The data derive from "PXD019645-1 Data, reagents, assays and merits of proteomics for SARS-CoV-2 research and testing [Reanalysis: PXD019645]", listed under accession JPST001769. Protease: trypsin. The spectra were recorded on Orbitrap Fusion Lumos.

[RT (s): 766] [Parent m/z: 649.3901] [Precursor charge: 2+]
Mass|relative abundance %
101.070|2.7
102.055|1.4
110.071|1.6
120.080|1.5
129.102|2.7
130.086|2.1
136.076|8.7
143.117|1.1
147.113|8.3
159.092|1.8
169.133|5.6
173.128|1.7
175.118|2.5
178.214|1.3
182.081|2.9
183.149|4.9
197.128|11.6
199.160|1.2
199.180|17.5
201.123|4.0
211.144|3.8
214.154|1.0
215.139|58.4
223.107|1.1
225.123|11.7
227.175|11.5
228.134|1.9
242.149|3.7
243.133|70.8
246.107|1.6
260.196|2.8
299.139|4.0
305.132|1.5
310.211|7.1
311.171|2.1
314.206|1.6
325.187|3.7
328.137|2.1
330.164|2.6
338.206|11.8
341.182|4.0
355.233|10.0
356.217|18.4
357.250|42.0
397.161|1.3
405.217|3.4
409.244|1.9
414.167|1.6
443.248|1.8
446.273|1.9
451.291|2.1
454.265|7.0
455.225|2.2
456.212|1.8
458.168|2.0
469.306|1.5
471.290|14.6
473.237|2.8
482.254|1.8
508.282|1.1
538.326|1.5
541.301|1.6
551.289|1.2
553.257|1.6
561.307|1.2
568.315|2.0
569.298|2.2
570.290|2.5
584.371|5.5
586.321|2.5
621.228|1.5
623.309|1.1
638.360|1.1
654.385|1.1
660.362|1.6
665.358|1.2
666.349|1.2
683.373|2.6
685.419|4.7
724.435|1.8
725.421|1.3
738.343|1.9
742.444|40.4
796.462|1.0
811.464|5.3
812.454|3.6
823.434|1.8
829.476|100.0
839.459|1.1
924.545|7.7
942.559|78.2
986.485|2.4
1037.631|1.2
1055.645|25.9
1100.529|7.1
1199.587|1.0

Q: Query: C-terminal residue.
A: K = lysine.

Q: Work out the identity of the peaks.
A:
y(1) +K 147.113
y(2) +I 260.196
y(3) +P 357.250
y(4) +N 471.290
y(5) +L 584.371
y(6) +T 685.419
y(7) +G 742.444
y(8) +S 829.476
y(9) +L 942.559
y(10) +I 1055.645
b(2) +EL 243.133
b(3) +I 356.217
b(4) +L 469.306
y(1)-H2O 129.102
y(1)-NH3 130.086
y(4)-NH3 454.265
y(7)-H2O 724.435
y(7)-NH3 725.421
y(8)-H2O 811.464
y(8)-NH3 812.454
y(9)-H2O 924.545
y(10)-H2O 1037.631
b(2)-H2O 225.123
b(3)-H2O 338.206
b(4)-H2O 451.291
b(5)-H2O 538.326
a(1) 102.055
a(2) 215.139
int(LS-CO) 173.128
int(PI-CO) 183.149
int(LI-CO) 199.180
int(LS) 201.123
int(PI) 211.144
int(LI) 227.175
int(LN) 228.134
int(SGT) 246.107
int(ILS) 314.206
int(LNP) 325.187

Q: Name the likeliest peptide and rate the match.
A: ELILSGTLNPIK, 0.99

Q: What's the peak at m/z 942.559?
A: The peak at m/z 942.559 is y(9): the last 9 residues (LSGTLNPIK), charge 1+.

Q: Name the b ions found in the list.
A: b2, b3 and b4.

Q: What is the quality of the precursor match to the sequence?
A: Since the calculated m/z is 649.3899, the error works out to +0.3 ppm.

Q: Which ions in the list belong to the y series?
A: y1, y2, y3, y4, y5, y6, y7, y8, y9 and y10.